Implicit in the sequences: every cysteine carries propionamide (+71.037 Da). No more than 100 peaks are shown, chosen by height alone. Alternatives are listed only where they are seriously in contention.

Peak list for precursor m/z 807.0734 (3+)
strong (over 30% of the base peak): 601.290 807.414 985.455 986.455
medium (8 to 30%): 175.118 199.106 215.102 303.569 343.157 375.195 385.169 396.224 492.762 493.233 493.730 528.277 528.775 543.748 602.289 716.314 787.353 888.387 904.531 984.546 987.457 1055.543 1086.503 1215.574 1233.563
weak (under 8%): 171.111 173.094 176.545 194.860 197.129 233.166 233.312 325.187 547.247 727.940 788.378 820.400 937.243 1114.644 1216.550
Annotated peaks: 171.111: int. LG | 175.118: y1 | 199.106: int. TP | 215.102: b2 | 343.157: b3 | 375.195: y3 | 385.169: y7-H2O^2 | 493.233: y9^2 | 493.730: y9^2 iso1 | 543.748: y10^2 | 547.247: b5 | 601.290: y5 | 602.289: y5 iso1 | 716.314: y6 | 787.353: y7 | 788.378: b8 | 888.387: y8 | 985.455: y9 | 986.455: y9 iso1 | 987.457: y9 iso2 | 1055.543: b11-H2O | 1086.503: y10 | 1215.574: y11-H2O | 1216.550: y11-NH3 | 1233.563: y11
Sequences that fit:
#1 VDQGFLGAITALFTPTADPEAER 99%
Modified residues: none
Chemical formula: C108H167N27O36
Precursor mass error: -3.4 ppm
Intensity explained: 74%
Backbone bonds with an ion: 13 of 22
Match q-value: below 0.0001
Organism: Bos taurus
Residues whose order the peaks leave open: V1-D2, G4-F5, L6-A8, I9-L12, P19-E20, A21-E22

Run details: Organism(s): Bos taurus. Conditions of this sample: strain: German Holstein; material: kidney cortex and medulla; medium: total mixed ration, 15% crude protein. The enzyme used for digestion was trypsin. Measurements were performed with Q Exactive HF as the instrument.